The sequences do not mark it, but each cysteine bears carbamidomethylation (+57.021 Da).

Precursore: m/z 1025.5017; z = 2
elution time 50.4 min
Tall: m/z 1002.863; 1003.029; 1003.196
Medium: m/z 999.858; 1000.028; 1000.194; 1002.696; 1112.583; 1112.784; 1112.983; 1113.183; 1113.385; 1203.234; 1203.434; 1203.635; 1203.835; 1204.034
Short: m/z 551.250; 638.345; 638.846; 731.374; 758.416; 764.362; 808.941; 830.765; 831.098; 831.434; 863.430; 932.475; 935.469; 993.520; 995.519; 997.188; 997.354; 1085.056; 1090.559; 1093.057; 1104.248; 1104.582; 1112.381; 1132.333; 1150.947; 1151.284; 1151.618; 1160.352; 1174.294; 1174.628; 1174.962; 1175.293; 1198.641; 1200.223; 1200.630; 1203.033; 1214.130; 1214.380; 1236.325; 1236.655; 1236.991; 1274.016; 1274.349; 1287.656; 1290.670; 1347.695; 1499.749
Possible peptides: {"DISCNLGSLNIVNVMESGK": 0.90}
Formula: C84H144N24O31S2
Calculated monoisotopic mass: 2048.9871 Da
Error: +0.9 ppm
Explained intensity: 8%
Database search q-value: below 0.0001
Precursor neutral mass: 2048.989 Da
Order not fixed by the main ion series: D1-L6, N10-I11, N13-V14, M15-K19
Fragment ions:
551.250  y5
764.362  y7
863.430  y8
1090.559  y10
1203.635  y11
1290.670  y12
1347.695  y13
1499.749  b14

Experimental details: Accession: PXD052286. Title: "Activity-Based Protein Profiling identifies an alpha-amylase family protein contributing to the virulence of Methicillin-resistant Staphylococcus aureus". The sample is from Staphylococcus aureus. Sample conditions: strain: USA300 JE2; material: cells; medium: tryptic soy agar with 100 mM MgCl2; time: 24 h growth; extract: streptavidin enrichment of probe-labelled proteins. Protease: trypsin. Instrument and fragmentation method: LTQ Orbitrap, CID.